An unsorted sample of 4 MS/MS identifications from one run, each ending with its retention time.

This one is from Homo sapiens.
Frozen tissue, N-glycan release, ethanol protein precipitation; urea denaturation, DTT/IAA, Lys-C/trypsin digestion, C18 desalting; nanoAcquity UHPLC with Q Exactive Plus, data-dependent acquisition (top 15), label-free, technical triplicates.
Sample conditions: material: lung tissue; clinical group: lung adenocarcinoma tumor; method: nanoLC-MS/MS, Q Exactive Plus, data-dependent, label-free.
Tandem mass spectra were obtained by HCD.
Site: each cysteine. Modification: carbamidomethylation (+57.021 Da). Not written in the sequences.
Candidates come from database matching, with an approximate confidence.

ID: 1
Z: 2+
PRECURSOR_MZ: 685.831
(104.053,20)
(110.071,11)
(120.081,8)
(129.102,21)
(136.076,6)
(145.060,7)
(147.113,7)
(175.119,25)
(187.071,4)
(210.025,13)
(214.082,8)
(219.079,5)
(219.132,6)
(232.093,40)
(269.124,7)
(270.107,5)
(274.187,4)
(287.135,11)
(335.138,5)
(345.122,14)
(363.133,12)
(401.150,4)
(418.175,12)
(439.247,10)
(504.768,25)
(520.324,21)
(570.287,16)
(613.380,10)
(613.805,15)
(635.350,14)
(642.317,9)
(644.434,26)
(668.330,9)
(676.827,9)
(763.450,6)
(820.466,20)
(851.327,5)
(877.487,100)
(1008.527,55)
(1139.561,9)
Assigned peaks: 175.119 = y1, 274.187 = y2, 520.324 = y4, 635.350 = y5, 763.450 = y6, 820.466 = y7, 877.487 = y8, 439.247 = y8²⁺, 1008.527 = y9, 504.768 = y9²⁺, 1139.561 = y10, 570.287 = y10²⁺, 613.805 = y11²⁺, 642.317 = y12²⁺, 145.060 = b2, 232.093 = b3, 363.133 = b4, 214.082 = b3-H2O, 345.122 = b4-H2O, 335.138 = a4, 676.827 = parent-H2O²⁺, 219.079 = internal SM, 104.053 = Imm-M, 120.081 = Imm-F
Sequence: SGSMMGGKDFVVR, confident
Retention time: 47.7 min

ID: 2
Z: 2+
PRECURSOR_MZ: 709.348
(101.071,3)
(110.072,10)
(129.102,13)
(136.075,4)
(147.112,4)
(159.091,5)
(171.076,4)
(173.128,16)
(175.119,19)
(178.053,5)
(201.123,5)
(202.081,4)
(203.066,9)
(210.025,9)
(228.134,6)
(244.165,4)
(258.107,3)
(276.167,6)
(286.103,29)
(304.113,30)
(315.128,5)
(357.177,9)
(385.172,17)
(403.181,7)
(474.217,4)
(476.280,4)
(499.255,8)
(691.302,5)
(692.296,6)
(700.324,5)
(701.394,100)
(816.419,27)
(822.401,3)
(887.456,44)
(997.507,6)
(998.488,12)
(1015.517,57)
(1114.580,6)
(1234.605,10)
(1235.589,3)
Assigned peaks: 175.119 = y1, 276.167 = y2, 476.280 = y4, 701.394 = y6, 816.419 = y7, 887.456 = y8, 1015.517 = y9, 1114.580 = y10, 203.066 = b2, 304.113 = b3, 403.181 = b4, 997.507 = y9-H2O, 998.488 = y9-NH3, 499.255 = y9-H2O²⁺, 286.103 = b3-H2O, 385.172 = b4-H2O, 173.128 = internal TV-CO, 201.123 = internal TV, 228.134 = internal VQ, 315.128 = internal QAD, 101.071 = Imm-Q
Sequence: SDTVQADPQTVTR, confident
Retention time: 34.1 min

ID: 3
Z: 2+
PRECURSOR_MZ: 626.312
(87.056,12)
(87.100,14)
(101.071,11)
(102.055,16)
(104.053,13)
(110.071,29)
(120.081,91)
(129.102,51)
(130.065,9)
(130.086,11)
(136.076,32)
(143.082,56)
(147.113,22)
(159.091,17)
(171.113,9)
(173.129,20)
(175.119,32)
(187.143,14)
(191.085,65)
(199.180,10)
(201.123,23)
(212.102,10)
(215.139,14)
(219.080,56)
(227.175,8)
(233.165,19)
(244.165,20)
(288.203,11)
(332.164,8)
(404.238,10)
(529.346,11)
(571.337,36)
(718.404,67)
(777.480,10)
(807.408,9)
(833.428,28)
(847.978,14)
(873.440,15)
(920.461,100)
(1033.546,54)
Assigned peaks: 175.119 = y1, 288.203 = y2, 571.337 = y4, 718.404 = y5, 833.428 = y6, 920.461 = y7, 1033.546 = y8, 219.080 = b2, 332.164 = b3, 191.085 = a2, 173.129 = internal IS-CO, 201.123 = internal IS, 104.053 = Imm-M, 120.081 = Imm-F, 159.091 = Imm-W
Sequence: SMISDFPWLR, confident
Retention time: 90.7 min

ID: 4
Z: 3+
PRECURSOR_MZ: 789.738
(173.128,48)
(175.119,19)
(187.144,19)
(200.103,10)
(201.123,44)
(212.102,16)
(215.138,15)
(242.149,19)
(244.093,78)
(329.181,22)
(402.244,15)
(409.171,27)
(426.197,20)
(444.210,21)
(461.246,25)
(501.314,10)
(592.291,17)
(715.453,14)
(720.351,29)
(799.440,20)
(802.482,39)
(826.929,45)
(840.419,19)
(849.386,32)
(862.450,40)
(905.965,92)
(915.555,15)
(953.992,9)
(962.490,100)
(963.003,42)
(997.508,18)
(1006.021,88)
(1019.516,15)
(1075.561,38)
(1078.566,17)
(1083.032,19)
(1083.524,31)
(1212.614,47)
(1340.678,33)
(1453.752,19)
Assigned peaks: 175.119 = y1, 461.246 = y5, 592.291 = y6, 720.351 = y7, 849.386 = y8, 1075.561 = y10, 1212.614 = y11, 1340.678 = y12, 1453.752 = y13, 826.929 = y15²⁺, 862.450 = y16²⁺, 905.965 = y17²⁺, 1006.021 = y19²⁺, 244.093 = b3, 444.210 = b5, 953.992 = b18²⁺, 997.508 = y19-NH3²⁺, 426.197 = b5-H2O, 173.128 = internal LS-CO, 200.103 = internal AQ, 201.123 = internal LS, 242.149 = internal QL
Sequence: GAN[Deamidated]LSLSAAQLQHLLEQMGAASR, confident
Retention time: 97.6 min